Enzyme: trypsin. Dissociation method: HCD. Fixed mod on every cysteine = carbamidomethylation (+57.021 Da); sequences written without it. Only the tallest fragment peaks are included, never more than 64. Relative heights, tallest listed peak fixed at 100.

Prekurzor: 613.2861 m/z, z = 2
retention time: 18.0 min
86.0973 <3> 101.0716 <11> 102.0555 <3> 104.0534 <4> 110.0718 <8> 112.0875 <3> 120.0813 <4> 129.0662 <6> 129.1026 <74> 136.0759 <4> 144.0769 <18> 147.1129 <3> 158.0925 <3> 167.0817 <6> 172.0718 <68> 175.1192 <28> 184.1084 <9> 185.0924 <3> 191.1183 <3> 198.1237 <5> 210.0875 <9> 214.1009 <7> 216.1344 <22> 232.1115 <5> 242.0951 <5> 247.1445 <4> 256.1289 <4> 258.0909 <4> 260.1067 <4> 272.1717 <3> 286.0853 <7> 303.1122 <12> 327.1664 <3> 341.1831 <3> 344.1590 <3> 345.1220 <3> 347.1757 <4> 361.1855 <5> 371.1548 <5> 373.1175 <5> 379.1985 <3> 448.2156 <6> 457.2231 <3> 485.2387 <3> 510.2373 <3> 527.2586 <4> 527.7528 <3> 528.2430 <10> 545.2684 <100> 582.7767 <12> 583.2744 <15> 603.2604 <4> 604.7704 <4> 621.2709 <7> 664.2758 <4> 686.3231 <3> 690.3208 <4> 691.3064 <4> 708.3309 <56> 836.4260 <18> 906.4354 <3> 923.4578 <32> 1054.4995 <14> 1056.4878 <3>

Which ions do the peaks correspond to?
{"y(1)": 175.1192, "y(3)": 361.1855, "y(4)": 448.2156, "y(5)": 545.2684, "y(6)": 708.3309, "y(7)": 836.4260, "y(8)": 923.4578, "y(9)": 1054.4995, "y(9) 2+": 527.7528, "b(1)": 172.0718, "b(2)": 303.1122, "y(1)-NH3": 158.0925, "y(3)-NH3": 344.1590, "y(5)-H2O": 527.2586, "y(5)-NH3": 528.2430, "y(6)-H2O": 690.3208, "y(6)-NH3": 691.3064, "y(8)-NH3": 906.4354, "b(2)-NH3": 286.0853, "b(3)-NH3": 373.1175, "b(5)-NH3": 664.2758, "a(1)": 144.0769, "parent-NH3 2+": 604.7704, "internal-PS-H2O": 167.0817, "internal-PS": 185.0924, "internal-SK-H2O": 198.1237, "internal-SK": 216.1344, "internal-MSK": 347.1757, "internal-PSGE": 371.1548, "internal-SKY": 379.1985, "internal-MSKY": 510.2373, "Q immonium": 101.0716, "E immonium": 102.0555, "M immonium": 104.0534, "R-NH3 immonium": 112.0875, "Y immonium": 136.0759}

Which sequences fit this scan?
[Carbamyl]-QMSKYPSGER
Match confidence: firm

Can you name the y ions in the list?
y1, y3, y4, y5, y6, y7, y8 and y9.

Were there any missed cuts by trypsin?
1 in total, after K4.

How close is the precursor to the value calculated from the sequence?
Calculated m/z: 613.2851; error: +1.6 ppm.

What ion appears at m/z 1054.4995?
The signal at m/z 1054.4995 corresponds to y(9), namely the last 9 residues (MSKYPSGER), charge 1+.